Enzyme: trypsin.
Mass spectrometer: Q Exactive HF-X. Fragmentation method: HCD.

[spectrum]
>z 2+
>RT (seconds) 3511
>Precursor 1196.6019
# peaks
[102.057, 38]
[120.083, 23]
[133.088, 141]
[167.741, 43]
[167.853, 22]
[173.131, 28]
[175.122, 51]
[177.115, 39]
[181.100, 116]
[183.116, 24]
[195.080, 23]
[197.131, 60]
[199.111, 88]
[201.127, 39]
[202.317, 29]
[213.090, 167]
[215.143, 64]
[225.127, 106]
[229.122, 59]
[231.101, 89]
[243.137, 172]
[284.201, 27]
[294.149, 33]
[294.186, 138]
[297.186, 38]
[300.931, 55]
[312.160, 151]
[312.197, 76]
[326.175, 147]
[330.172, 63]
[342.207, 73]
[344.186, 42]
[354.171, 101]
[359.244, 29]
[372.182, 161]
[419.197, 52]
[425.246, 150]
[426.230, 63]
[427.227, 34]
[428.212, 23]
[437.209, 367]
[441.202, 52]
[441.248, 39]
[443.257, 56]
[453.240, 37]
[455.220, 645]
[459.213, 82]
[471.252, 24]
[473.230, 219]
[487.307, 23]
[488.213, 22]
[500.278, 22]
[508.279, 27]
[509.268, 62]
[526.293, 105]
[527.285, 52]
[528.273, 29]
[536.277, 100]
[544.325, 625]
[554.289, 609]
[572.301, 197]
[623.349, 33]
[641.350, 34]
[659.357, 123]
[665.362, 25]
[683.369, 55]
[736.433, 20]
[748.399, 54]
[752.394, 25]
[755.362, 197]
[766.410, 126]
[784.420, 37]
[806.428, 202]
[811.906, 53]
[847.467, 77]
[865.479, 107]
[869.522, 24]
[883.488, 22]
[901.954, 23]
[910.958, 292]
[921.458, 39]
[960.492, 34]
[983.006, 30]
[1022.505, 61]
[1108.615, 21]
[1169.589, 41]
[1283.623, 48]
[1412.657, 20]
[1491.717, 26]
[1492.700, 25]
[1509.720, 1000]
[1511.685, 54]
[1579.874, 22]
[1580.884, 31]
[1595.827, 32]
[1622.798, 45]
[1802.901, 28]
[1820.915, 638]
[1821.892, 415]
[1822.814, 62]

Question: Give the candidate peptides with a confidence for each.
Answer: ELETVPTIPENFTDFN(deam)GGAAIR [99%]

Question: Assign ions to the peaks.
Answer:
102.06	a1
120.08	immonium F
173.13	int TV-CO
175.12	y1
181.10	int PT-H2O
183.12	int TV-H2O
197.13	int VP
199.11	int PT
201.13	int TV
213.09	int ET-H2O
215.14	a2
225.13	b2-H2O
231.10	int ET
243.14	b2
294.19	int PTI-H2O
312.16	int ETV-H2O
312.20	int PTI
330.17	int ETV
344.19	a3
354.17	b3-H2O
359.24	y3
372.18	b3
427.23	int ETVP
443.26	int LETV
455.22	b4-H2O
473.23	b4
487.31	y5
544.33	y6
554.29	b5-H2O
572.30	b5
659.36	y7
752.39	b7-H2O
755.36	y14^2+
806.43	y8
811.91	y15^2+
865.48	b8-H2O
883.49	b8
901.95	y17-H2O^2+
910.96	y17^2+
921.46	y9
960.49	y18^2+
1022.51	y10
1283.62	y12
1412.66	y13
1491.72	y14-H2O
1492.70	y14-NH3
1509.72	y14
1622.80	y15
1802.90	y17-H2O
1820.92	y17

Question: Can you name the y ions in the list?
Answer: y1, y3, y5, y6, y7, y8, y9, y10, y12, y13, y14, y15, y17 and y18.

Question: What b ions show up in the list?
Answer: b2, b3, b4, b5 and b8.